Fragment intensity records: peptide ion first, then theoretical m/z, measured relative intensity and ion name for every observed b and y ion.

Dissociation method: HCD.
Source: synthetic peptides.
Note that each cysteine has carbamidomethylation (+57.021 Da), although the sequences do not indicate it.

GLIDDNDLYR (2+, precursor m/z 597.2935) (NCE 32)
- 171.113 ... 11 b2
- 175.119 ... 6 y1
- 284.197 ... 2 b3
- 338.182 ... 6 y2
- 451.266 ... 10 y3
- 512.241 ... 2 y8(2+)
- 566.293 ... 5 y4
- 680.336 ... 19 y5
- 795.363 ... 29 y6
- 910.390 ... 100 y7
- 1023.474 ... 31 y8

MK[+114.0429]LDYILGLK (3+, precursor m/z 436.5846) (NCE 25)
- 147.113 ... 15 y1
- 215.655 ... 10 y4(2+)
- 260.197 ... 6 y2
- 272.197 ... 3 y5(2+)
- 301.652 ... 3 b4(2+)
- 317.218 ... 39 y3
- 353.729 ... 3 y6(2+)
- 374.186 ... 6 b2
- 411.242 ... 2 y7(2+)
- 430.302 ... 100 y4
- 487.270 ... 2 b3
- 543.386 ... 17 y5
- 588.853 ... 2 y9(2+)
- 602.297 ... 10 b4
- 706.450 ... 8 y6
- 765.360 ... 64 b5
- 821.477 ... 6 y7
- 878.444 ... 20 b6
- 934.561 ... 3 y8

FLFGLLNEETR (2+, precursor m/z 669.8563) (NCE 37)
- 175.119 ... 14 y1
- 261.160 ... 41 b2
- 276.167 ... 28 y2
- 405.209 ... 13 y3
- 408.228 ... 2 b3
- 465.250 ... 4 b4
- 534.252 ... 11 y4
- 648.295 ... 46 y5
- 761.379 ... 65 y6
- 874.463 ... 21 y7
- 931.484 ... 87 y8
- 1078.553 ... 100 y9
- 1191.637 ... 6 y10

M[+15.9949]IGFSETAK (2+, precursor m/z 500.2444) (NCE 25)
- 147.113 ... 3 y1
- 218.150 ... 2 y2
- 261.127 ... 21 b2
- 318.148 ... 7 b3
- 319.198 ... 4 y3
- 448.240 ... 4 y4
- 465.217 ... 2 b4
- 535.272 ... 12 y5
- 682.341 ... 11 y6
- 739.362 ... 100 y7
- 852.446 ... 8 y8

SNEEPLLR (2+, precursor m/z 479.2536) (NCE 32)
- 175.119 ... 10 y1
- 202.082 ... 25 b2
- 249.674 ... 8 y4(2+)
- 288.203 ... 4 y2
- 331.125 ... 9 b3
- 401.287 ... 4 y3
- 498.340 ... 100 y4
- 627.382 ... 21 y5
- 756.425 ... 29 y6

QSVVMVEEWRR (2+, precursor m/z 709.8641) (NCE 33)
- 175.119 ... 100 y1
- 216.098 ... 50 b2
- 315.166 ... 50 b3
- 414.235 ... 20 b4
- 503.250 ... 20 y7(2+)
- 517.299 ... 30 y3
- 545.275 ... 10 b5
- 552.785 ... 20 y8(2+)
- 602.319 ... 20 y9(2+)
- 645.835 ... 30 y10(2+)
- 646.342 ... 40 y4
- 775.385 ... 20 y5
- 874.453 ... 20 y6
- 1005.493 ... 40 y7
- 1104.562 ... 30 y8
- 1244.609 ... 20 b10

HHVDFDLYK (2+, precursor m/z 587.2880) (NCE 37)
- 147.113 ... 87 y1
- 275.125 ... 100 b2
- 310.176 ... 80 y2
- 374.194 ... 14 b3
- 376.162 ... 13 b6(2+)
- 518.759 ... 27 y8(2+)
- 538.287 ... 8 y4
- 636.289 ... 11 b5
- 685.356 ... 8 y5
- 751.316 ... 68 b6
- 800.383 ... 10 y6
- 864.400 ... 32 b7
- 899.451 ... 11 y7
- 1036.510 ... 10 y8

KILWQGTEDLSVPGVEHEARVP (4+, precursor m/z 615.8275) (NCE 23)
- 116.071 ... 1 y1
- 242.186 ... 2 b2
- 335.208 ... 1 b5(2+)
- 355.270 ... 6 b3
- 363.719 ... 1 b6(2+)
- 364.193 ... 9 y10(3+)
- 397.216 ... 2 y11(3+)
- 414.242 ... 3 b7(2+)
- 463.921 ... 2 y13(3+)
- 502.263 ... 1 y14(3+)
- 536.277 ... 9 b9(2+)
- 541.350 ... 6 b4
- 545.786 ... 100 y10(2+)
- 571.320 ... 2 y5
- 592.819 ... 5 b10(2+)
- 595.320 ... 17 y11(2+)
- 597.967 ... 1 y17(3+)
- 636.335 ... 4 b11(2+)
- 638.836 ... 63 y12(2+)
- 640.653 ... 3 y18(3+)
- 669.408 ... 4 b5
- 695.378 ... 11 y13(2+)
- 702.680 ... 4 y19(3+)
- 708.379 ... 2 y6
- 726.430 ... 2 b6
- 752.891 ... 17 y14(2+)
- 817.413 ... 6 y15(2+)
- 827.477 ... 4 b7
- 837.421 ... 1 y7
- 896.447 ... 2 y17(2+)
- 956.520 ... 4 b8
- 1071.547 ... 11 b9
- 1090.564 ... 3 y10

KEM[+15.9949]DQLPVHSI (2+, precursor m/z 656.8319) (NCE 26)
- 110.071 ... 37 Imm-H
- 219.134 ... 7 y2
- 356.193 ... 50 y3
- 520.207 ... 17 b4
- 547.769 ... 100 b9(2+)
- 552.314 ... 43 y5
- 591.285 ... 60 b10(2+)
- 665.398 ... 7 y6
- 761.350 ... 27 b6
- 793.457 ... 7 y7
- 957.471 ... 40 b8
- 1055.519 ... 3 y9
- 1184.562 ... 7 y10

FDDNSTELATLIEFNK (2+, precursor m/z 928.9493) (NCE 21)
- 147.113 ... 18 y1
- 261.156 ... 27 y2
- 378.130 ... 22 b3
- 408.224 ... 44 y3
- 537.267 ... 100 y4
- 650.351 ... 39 y5
- 680.252 ... 16 b6
- 763.435 ... 36 y6
- 809.295 ... 19 b7
- 864.483 ... 45 y7
- 922.379 ... 24 b8
- 935.520 ... 63 y8
- 1048.604 ... 34 y9
- 1094.464 ... 20 b10
- 1177.646 ... 30 y10
- 1207.548 ... 17 b11
- 1278.694 ... 27 y11
- 1320.632 ... 25 b12
- 1365.726 ... 24 y12
- 1449.674 ... 19 b13

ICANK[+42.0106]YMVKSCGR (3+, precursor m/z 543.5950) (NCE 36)
- 175.119 ... 10 y1
- 232.140 ... 9 y2
- 274.122 ... 20 b2
- 304.153 ... 7 y5(2+)
- 345.159 ... 2 b3
- 353.687 ... 2 y6(2+)
- 392.171 ... 15 y3
- 419.207 ... 10 y7(2+)
- 479.203 ... 79 y4
- 500.739 ... 15 y8(2+)
- 585.792 ... 26 y9(2+)
- 607.298 ... 89 y5
- 642.813 ... 28 y10(2+)
- 678.332 ... 44 y11(2+)
- 706.366 ... 70 y6
- 758.347 ... 36 y12(2+)
- 837.407 ... 100 y7
- 1000.470 ... 100 y8
- 1170.576 ... 19 y9
- 1284.619 ... 11 y10

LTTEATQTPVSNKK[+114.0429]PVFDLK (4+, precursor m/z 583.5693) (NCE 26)
- 147.113 ... 2 y1
- 215.139 ... 14 b2
- 260.197 ... 13 y2
- 445.229 ... 2 b4
- 495.952 ... 24 y12(3+)
- 516.266 ... 4 b5
- 522.292 ... 2 y4
- 529.635 ... 4 y13(3+)
- 617.314 ... 4 b6
- 645.364 ... 14 y10(2+)
- 691.360 ... 2 b18(3+)
- 694.898 ... 9 y11(2+)
- 706.379 ... 5 y18(3+)
- 718.413 ... 8 y6
- 743.425 ... 100 y12(2+)
- 745.373 ... 6 b7
- 793.949 ... 20 y13(2+)
- 846.420 ... 3 b8
- 857.978 ... 4 y14(2+)
- 908.502 ... 3 y15(2+)
- 944.020 ... 7 y16(2+)
- 960.551 ... 2 y7

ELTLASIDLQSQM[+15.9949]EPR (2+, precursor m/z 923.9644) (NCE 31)
- 175.119 ... 5 y1
- 243.134 ... 22 b2
- 272.172 ... 84 y2
- 344.182 ... 34 b3
- 401.214 ... 6 y3
- 457.266 ... 4 b4
- 528.303 ... 18 b5
- 548.250 ... 5 y4
- 615.335 ... 6 b6
- 676.308 ... 7 y5
- 763.340 ... 53 y6
- 843.446 ... 6 b8
- 891.399 ... 44 y7
- 1004.483 ... 37 y8
- 1119.510 ... 100 y9
- 1232.594 ... 35 y10
- 1319.626 ... 81 y11
- 1390.663 ... 44 y12
- 1503.747 ... 6 y13

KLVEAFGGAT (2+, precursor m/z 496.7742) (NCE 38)
- 120.066 ... 100 y1
- 191.103 ... 12 y2
- 242.186 ... 5 b2
- 341.255 ... 11 b3
- 344.705 ... 2 b6(2+)
- 373.216 ... 2 b7(2+)
- 470.297 ... 5 b4
- 541.334 ... 26 b5
- 688.403 ... 5 b6
- 745.424 ... 3 b7
- 802.446 ... 19 b8
- 873.483 ... 5 b9